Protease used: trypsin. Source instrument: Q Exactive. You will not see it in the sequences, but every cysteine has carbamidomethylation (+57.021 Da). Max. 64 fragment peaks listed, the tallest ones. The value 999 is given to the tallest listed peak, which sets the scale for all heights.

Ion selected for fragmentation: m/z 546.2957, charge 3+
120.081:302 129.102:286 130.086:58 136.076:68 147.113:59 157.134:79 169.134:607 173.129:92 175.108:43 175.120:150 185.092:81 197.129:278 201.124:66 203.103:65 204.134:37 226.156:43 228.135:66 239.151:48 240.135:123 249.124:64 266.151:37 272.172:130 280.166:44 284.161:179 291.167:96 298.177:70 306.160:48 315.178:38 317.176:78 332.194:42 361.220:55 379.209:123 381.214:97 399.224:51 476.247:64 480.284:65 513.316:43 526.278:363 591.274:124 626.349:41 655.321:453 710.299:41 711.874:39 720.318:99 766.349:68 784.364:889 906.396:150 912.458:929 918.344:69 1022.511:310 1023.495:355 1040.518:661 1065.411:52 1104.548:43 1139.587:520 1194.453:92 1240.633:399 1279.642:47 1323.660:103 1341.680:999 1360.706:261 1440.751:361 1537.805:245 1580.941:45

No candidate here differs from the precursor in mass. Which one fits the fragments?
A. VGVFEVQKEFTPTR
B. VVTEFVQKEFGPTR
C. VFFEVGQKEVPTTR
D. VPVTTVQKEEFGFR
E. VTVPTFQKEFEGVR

Answer: D

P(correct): 0.99
Marked peaks: F immonium 120.081, a2 169.134, internal VT-CO 173.129, internal TT-CO 175.108, y1 175.120, internal TT-H2O 185.092, b2 197.129, internal VT 201.124, internal TT 203.103, internal VQ 228.135, internal PVT-H2O 280.166, internal PVT 298.177, y3 379.209, internal PVTT 399.224, b5-H2O 480.284, y4 526.278, internal PVTTVQ 626.349, y5 655.321, y12-H2O(2+) 711.874, y6-H2O 766.349, y6 784.364, y7 912.458, y8-H2O 1022.511, y8-NH3 1023.495, y8 1040.518, y9 1139.587, y10 1240.633, y11-H2O 1323.660, y11 1341.680, y12 1440.751, y13 1537.805